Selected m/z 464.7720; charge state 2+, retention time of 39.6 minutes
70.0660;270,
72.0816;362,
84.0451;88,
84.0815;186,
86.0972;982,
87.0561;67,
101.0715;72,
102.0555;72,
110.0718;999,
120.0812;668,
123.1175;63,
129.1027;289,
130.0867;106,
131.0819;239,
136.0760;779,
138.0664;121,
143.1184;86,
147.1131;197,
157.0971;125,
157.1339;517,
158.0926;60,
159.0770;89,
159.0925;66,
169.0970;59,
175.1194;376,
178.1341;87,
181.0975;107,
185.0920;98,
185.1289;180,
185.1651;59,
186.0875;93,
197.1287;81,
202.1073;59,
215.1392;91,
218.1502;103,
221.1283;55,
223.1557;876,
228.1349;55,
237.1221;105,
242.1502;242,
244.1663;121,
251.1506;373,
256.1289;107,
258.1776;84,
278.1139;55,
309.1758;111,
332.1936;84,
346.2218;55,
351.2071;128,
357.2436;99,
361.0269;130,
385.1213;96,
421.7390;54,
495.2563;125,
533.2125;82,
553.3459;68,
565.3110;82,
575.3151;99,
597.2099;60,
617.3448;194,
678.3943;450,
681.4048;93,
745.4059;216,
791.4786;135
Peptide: HILNYLR
ID confidence: 0.90
Could also be: none
PTMs: none; Monoisotopic mass: 927.5290 Da; Explained intensity: 43%; Bond coverage: 4 of 6; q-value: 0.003
Matched peaks:
70.0660;270 unknown,
72.0816;362 unknown,
84.0451;88 unknown,
84.0815;186 unknown,
86.0972;982 Imm-L/I,
87.0561;67 Imm-N,
101.0715;72 unknown,
102.0555;72 unknown,
110.0718;999 Imm-H,
120.0812;668 unknown,
123.1175;63 unknown,
129.1027;289 unknown,
130.0867;106 unknown,
131.0819;239 unknown,
136.0760;779 Imm-Y,
138.0664;121 unknown,
143.1184;86 unknown,
147.1131;197 unknown,
157.0971;125 unknown,
157.1339;517 unknown,
158.0926;60 y1-NH3,
159.0770;89 unknown,
159.0925;66 unknown,
169.0970;59 unknown,
175.1194;376 y1,
178.1341;87 unknown,
181.0975;107 unknown,
185.0920;98 unknown,
185.1289;180 unknown,
185.1651;59 unknown,
186.0875;93 unknown,
197.1287;81 unknown,
202.1073;59 unknown,
215.1392;91 unknown,
218.1502;103 unknown,
221.1283;55 unknown,
223.1557;876 a2,
228.1349;55 internal LN,
237.1221;105 unknown,
242.1502;242 unknown,
244.1663;121 unknown,
251.1506;373 b2,
256.1289;107 unknown,
258.1776;84 unknown,
278.1139;55 internal NY,
309.1758;111 unknown,
332.1936;84 unknown,
346.2218;55 b3-H2O,
351.2071;128 unknown,
357.2436;99 unknown,
361.0269;130 unknown,
385.1213;96 unknown,
421.7390;54 unknown,
495.2563;125 unknown,
533.2125;82 unknown,
553.3459;68 unknown,
565.3110;82 y4,
575.3151;99 unknown,
597.2099;60 unknown,
617.3448;194 unknown,
678.3943;450 y5,
681.4048;93 unknown,
745.4059;216 unknown,
791.4786;135 y6

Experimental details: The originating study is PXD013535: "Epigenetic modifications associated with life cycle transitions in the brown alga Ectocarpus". The sample is from Ectocarpus siliculosus. Digestion enzyme: trypsin. Tandem mass spectra were obtained on Q Exactive HF-X by means of HCD fragmentation.